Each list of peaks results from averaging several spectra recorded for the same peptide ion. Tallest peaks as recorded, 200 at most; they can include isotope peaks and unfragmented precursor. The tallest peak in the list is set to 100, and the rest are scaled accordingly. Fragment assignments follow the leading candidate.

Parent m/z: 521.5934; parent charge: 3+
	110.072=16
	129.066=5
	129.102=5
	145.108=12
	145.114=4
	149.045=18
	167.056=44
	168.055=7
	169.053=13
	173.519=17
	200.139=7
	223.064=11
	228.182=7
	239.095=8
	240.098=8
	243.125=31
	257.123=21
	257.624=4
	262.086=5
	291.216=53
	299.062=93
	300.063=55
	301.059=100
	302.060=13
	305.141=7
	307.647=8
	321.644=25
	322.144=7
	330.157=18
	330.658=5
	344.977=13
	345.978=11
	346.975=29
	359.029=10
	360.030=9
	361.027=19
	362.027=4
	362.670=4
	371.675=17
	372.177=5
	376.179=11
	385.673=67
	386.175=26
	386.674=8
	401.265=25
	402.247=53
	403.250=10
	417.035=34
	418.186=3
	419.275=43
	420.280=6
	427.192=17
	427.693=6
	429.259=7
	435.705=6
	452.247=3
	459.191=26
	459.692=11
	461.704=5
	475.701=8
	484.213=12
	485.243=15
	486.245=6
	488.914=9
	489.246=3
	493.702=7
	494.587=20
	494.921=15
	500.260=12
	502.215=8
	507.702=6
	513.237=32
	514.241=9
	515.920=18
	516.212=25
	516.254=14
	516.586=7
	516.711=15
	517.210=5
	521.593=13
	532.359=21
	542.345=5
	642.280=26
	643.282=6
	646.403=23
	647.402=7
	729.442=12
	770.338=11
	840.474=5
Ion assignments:
m/z 110.072: imm. H
m/z 145.108: intact tag
m/z 257.123: b3(2+)
m/z 257.624: b3(2+) M+1
m/z 262.086: internal M[+15.9949]N
m/z 291.216: y1
m/z 305.141: b1
m/z 321.644: b4(2+)
m/z 322.144: b4(2+) M+1
m/z 376.179: b2
m/z 385.673: b5(2+)
m/z 386.175: b5(2+) M+1
m/z 386.674: b5(2+) M+2
m/z 401.265: y2-H2O
m/z 402.247: y2-NH3
m/z 403.250: y2-NH3 M+1
m/z 419.275: y2
m/z 420.280: y2 M+1
m/z 459.191: b6(2+)
m/z 459.692: b6(2+) M+1
m/z 485.243: a3
m/z 486.245: a3 M+1
m/z 500.260: parent-CH4SO(3+)
m/z 507.702: b7-NH3(2+)
m/z 513.237: b3
m/z 514.241: b3 M+1
m/z 515.920: parent-NH3(3+)
m/z 516.212: b7(2+)
m/z 516.254: parent-NH3(3+) M+1
m/z 516.586: parent-NH3(3+) M+2
m/z 516.711: b7(2+) M+1
m/z 517.210: b7(2+) M+2
m/z 521.593: parent(3+)
m/z 532.359: y3
m/z 642.280: b4
m/z 643.282: b4 M+1
m/z 646.403: y4
m/z 647.402: y4 M+1
m/z 729.442: y5-CH4SO
m/z 770.338: b5
Leading candidate: [+144.1021]-C[+57.0215]AHEQM[+15.9949]NIQK[+144.1021]
Estimated confidence: very high, 99%
PTMs: an iTRAQ 4-plex tag on the N-terminus, carbamidomethylation on C1, oxidation on M6 and an iTRAQ 4-plex tag on K10
Theoretical neutral mass: 1561.7585 Da

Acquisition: The sample material stems from Plasmodium falciparum. Dissociation method: HCD.